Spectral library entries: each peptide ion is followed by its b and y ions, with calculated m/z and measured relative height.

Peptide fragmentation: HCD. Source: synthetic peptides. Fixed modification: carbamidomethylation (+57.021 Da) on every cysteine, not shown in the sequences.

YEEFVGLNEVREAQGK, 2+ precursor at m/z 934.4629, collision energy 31
147.113;3 <y1>|204.134;17 <y2>|293.113;42 <b2>|332.193;7 <y3>|403.230;6 <y4>|422.156;50 <b3>
532.273;4 <y5>|569.224;25 <b4>|572.309;2 <y10(2+)>|600.820;12 <y11(2+)>|650.354;10 <y12(2+)>|668.293;6 <b5>
688.374;13 <y6>|723.889;18 <y13(2+)>|725.314;4 <b6>|787.442;14 <y7>|788.410;23 <y14(2+)>|832.899;1 <b14(2+)>
838.398;2 <b7>|852.931;8 <y15(2+)>|916.485;12 <y8>|1030.528;34 <y9>|1081.484;1 <b9>|1143.612;13 <y10>
1200.633;100 <y11>|1299.702;28 <y12>|1336.653;2 <b11>|1446.770;7 <y13>|1465.696;2 <b12>|1536.733;4 <b13>
1575.812;4 <y14>|1664.792;3 <b14>

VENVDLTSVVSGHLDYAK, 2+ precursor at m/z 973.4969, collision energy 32
147.113;10 <y1>|218.150;11 <y2>|229.118;61 <b2>|343.161;100 <b3>|381.213;13 <y3>|442.230;23 <b4>
496.240;18 <y4>|557.257;26 <b5>|609.324;27 <y5>|670.341;8 <b6>|695.372;3 <y13(2+)>|746.383;18 <y6>
771.388;5 <b7>|803.405;32 <y7>|858.420;3 <b8>|859.441;3 <y16(2+)>|890.437;66 <y8>|989.505;70 <y9>
1088.573;29 <y10>|1175.605;69 <y11>|1276.653;81 <y12>|1337.670;3 <b13>|1389.737;25 <y13>|1504.764;51 <y14>
1565.781;3 <b15>|1603.833;8 <y15>|1717.875;5 <y16>

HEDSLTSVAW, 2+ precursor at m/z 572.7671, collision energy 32
205.097;100 <y1>|267.109;14 <b2>|276.134;32 <y2>|382.136;11 <b3>|469.168;21 <b4>|582.252;14 <b5>

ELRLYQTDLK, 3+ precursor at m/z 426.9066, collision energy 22
147.113;13 <y1>|238.639;5 <y4(2+)>|243.134;1 <b2>|260.197;58 <y2>|302.669;6 <y5(2+)>|338.195;2 <b5(2+)>
375.224;16 <y3>|384.200;3 <y6(2+)>|399.235;2 <b3>|402.224;2 <b6(2+)>|476.271;100 <y4>|512.319;5 <b4>
518.793;16 <y8(2+)>|575.335;7 <y9(2+)>|604.330;54 <y5>|675.382;15 <b5>|767.393;6 <y6>|803.441;2 <b6>

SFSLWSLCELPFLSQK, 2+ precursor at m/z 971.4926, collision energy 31
147.113;26 <y1>|235.108;26 <b2>|322.140;47 <b3>|362.203;27 <y3>|475.287;15 <y4>|621.303;17 <b5>
719.409;100 <y6>|832.493;18 <y7>|961.535;13 <y8>|1121.566;40 <y9>|1234.650;26 <y10>|1321.682;44 <y11>
1507.761;26 <y12>

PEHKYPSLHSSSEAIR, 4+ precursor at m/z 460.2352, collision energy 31
175.119;28 <y1>|227.103;12 <b2>|246.632;20 <b4(2+)>|288.203;9 <y2>|328.164;75 <b5(2+)>|359.240;32 <y3>
363.854;13 <b9(3+)>|364.162;15 <b3>|395.207;34 <y11(3+)>|443.723;24 <y8(2+)>|488.283;18 <y4>|492.257;21 <b4>
492.260;21 <y13(3+)>|500.265;16 <y9(2+)>|537.946;12 <y14(3+)>|543.781;26 <y10(2+)>|575.315;49 <y5>|592.307;100 <y11(2+)>
632.309;8 <b11(2+)>|655.320;9 <b5>|662.347;27 <y6>|673.839;18 <y12(2+)>|749.379;46 <y7>|886.438;17 <y8>

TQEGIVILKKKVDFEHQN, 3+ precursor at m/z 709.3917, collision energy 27
133.061;3 <y1>|230.114;75 <b2>|261.119;8 <y2>|359.156;16 <b3>|398.178;10 <y3>|416.178;6 <b4>
508.743;3 <y8(2+)>|527.221;1 <y4>|529.262;4 <b5>|572.791;3 <y9(2+)>|619.895;5 <b11(2+)>|636.838;4 <y10(2+)>
669.429;4 <b12(2+)>|674.289;8 <y5>|693.380;7 <y11(2+)>|726.943;3 <b13(2+)>|741.414;3 <b7>|749.922;13 <y12(2+)>
789.316;6 <y6>|799.457;27 <y13(2+)>|800.477;4 <b14(2+)>|854.498;1 <b8>|855.999;6 <y14(2+)>|864.998;2 <b15(2+)>
884.509;40 <y15(2+)>|888.385;7 <y7>|933.528;11 <b16(2+)>|949.031;100 <y16(2+)>|997.557;1 <b17(2+)>|1013.060;2 <y17(2+)>
1016.480;5 <y8>|1144.575;4 <y9>|1272.670;2 <y10>|1385.754;2 <y11>

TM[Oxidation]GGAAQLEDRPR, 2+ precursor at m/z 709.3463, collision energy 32
175.119;7 <y1>|249.090;9 <b2>|272.172;35 <y2>|306.112;4 <b3>|428.273;100 <y3>|492.765;5 <y8(2+)>
505.208;4 <b6>|528.283;6 <y9(2+)>|543.300;19 <y4>|556.794;10 <y10(2+)>|585.305;27 <y11(2+)>|672.342;6 <y5>
984.522;4 <y8>|990.420;8 <b10>|1146.521;6 <b11>|1169.602;13 <y11>